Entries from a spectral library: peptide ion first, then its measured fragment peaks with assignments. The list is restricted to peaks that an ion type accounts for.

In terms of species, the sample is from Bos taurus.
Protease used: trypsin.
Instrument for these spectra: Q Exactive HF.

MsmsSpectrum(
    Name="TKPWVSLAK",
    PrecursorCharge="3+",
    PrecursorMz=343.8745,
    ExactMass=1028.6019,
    data=[(72.081, 100, "immonium V"), (74.061, 17, "y1++"), (84.081, 40, "immonium K-NH3"), (86.097, 74, "immonium L/I"), (101.107, 4, "immonium K"), (129.102, 72, "y1-H2O+"), (130.086, 20, "y1-NH3+"), (147.113, 47, "y1+"), (159.092, 5, "immonium W"), (187.107, 3, "int. VS"), (200.139, 14, "y2-H2O+"), (201.123, 35, "y2-NH3+"), (209.636, 5, "y4++"), (212.139, 6, "b2-H2O+"), (218.150, 74, "y2+"), (226.155, 4, "int. KP"), (230.149, 11, "b2+"), (254.150, 4, "int. SLA-H2O"), (256.144, 15, "int. PW-CO"), (272.162, 8, "int. SLA"), (284.139, 43, "int. PW"), (331.233, 13, "y3+"), (383.204, 5, "int. PWV"), (400.253, 3, "y4-H2O+"), (400.737, 4, "y7++"), (412.234, 6, "int. KPW"), (418.266, 73, "y4+"), (464.784, 3, "y8++"), (495.271, 3, "b4-H2O+"), (496.257, 7, "b4-NH3+"), (499.318, 3, "y5-H2O+"), (513.281, 7, "b4+"), (517.337, 10, "y5+"), (703.410, 3, "y6+")]
)
Assignment confidence: almost certain, 99%

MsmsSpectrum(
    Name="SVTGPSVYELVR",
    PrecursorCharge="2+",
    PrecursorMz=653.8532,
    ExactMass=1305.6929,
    data=[(136.075, 23, "immonium Y"), (159.113, 100, "a2+"), (175.119, 39, "y1+"), (187.108, 64, "b2+"), (327.168, 16, "b4-H2O+"), (481.767, 78, "y8++"), (679.379, 87, "y5+"), (865.478, 50, "y7+"), (962.523, 54, "y8+"), (1019.547, 40, "y9+"), (1120.590, 47, "y10+")]
)
Assignment confidence: almost certain, 99%

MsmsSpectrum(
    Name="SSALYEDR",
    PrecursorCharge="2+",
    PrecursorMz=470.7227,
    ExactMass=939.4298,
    data=[(84.045, 9, "immonium E-H2O"), (86.097, 48, "immonium L/I"), (102.055, 13, "immonium E"), (131.081, 4, "int. SA-CO"), (136.075, 12, "immonium Y"), (147.076, 38, "a2+"), (157.061, 40, "b2-H2O+"), (157.133, 25, "int. AL-CO"), (158.092, 3, "y1-NH3+"), (159.077, 9, "int. SA"), (175.071, 38, "b2+"), (175.119, 32, "y1+"), (185.127, 12, "int. AL"), (228.098, 78, "b3-H2O+"), (246.108, 36, "b3+"), (273.118, 4, "y2-NH3+"), (290.147, 26, "y2+"), (291.630, 4, "y4++"), (331.199, 4, "a4+"), (359.193, 5, "b4+"), (402.161, 3, "y3-NH3+"), (419.187, 26, "y3+"), (582.251, 100, "y4+"), (695.336, 40, "y5+"), (766.374, 33, "y6+")]
)
Assignment confidence: almost certain, 99%